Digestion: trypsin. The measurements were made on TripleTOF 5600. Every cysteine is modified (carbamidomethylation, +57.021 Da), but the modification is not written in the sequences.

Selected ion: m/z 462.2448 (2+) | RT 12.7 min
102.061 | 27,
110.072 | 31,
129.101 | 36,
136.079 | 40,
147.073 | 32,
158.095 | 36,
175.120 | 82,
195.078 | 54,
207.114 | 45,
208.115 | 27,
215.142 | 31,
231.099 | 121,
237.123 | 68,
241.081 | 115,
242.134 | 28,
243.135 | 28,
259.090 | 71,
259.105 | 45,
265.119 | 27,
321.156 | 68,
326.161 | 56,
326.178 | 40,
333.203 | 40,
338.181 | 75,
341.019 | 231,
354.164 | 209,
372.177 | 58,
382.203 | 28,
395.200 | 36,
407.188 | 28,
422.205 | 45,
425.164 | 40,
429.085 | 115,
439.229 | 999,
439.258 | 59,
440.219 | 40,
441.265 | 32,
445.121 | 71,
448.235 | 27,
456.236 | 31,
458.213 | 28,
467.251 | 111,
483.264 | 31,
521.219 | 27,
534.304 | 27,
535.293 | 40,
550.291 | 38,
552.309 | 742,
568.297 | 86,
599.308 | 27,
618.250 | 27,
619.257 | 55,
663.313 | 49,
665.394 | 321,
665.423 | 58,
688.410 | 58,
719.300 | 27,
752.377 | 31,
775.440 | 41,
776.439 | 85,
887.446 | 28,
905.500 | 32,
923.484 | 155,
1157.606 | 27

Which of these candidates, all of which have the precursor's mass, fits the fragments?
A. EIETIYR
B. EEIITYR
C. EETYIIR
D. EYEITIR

B, peptide EEIITYR. How many b and y ions does each candidate match? 5 for A, 8 for B, 4 for C and 1 for D.

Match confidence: very high
Matched peaks:
175.120	y1 +R
338.181	y2 +Y
439.229	y3 +T
552.309	y4 +I
665.394	y5 +I
333.203	y5++
259.090	b2 +EE
372.177	b3 +I
158.095	y1-NH3
321.156	y2-NH3
422.205	y3-NH3
534.304	y4-H2O
535.293	y4-NH3
776.439	y6-H2O
241.081	b2-H2O
354.164	b3-H2O
467.251	b4-H2O
568.297	b5-H2O
231.099	a2
923.484	precursor
237.123	TY-CO internal
243.135	EI internal
265.119	TY internal